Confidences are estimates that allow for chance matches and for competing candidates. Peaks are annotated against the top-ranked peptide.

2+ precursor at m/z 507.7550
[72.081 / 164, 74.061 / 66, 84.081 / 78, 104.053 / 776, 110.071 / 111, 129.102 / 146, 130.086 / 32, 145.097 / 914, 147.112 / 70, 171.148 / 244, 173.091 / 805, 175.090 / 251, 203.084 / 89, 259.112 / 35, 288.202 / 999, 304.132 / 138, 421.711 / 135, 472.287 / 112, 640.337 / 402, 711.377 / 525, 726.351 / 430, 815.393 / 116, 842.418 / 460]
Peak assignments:
y1 147.112
y6 640.337
y7 711.377
y8 842.418
y8 2+ 421.711
b2 173.091
b3 304.132
y1-H2O 129.102
y1-NH3 130.086
a1 74.061
a2 145.097
int. AM-CO 175.090
int. AM 203.084
K-NH3 immonium 84.081
M immonium 104.053
H immonium 110.071
Likeliest peptide: TAMAGEGHIK
Estimated confidence: 0.90
PTMs: none
Theoretical neutral mass: 1013.4964 Da
Precursor error: -1.0 ppm
Matched intensity: 70%
Observed mass: 1013.495 Da

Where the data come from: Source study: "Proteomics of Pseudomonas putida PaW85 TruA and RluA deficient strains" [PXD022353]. Sample source (organism): Pseudomonas putida KT2440. Recorded for this sample: strain: PaW85 (KT2440 isogenic); material: whole cells; genotype: wild type; medium: M9 glucose + casamino acids; time: mid-log phase. For digestion, trypsin was used. Tandem mass spectra were obtained on LTQ Orbitrap XL.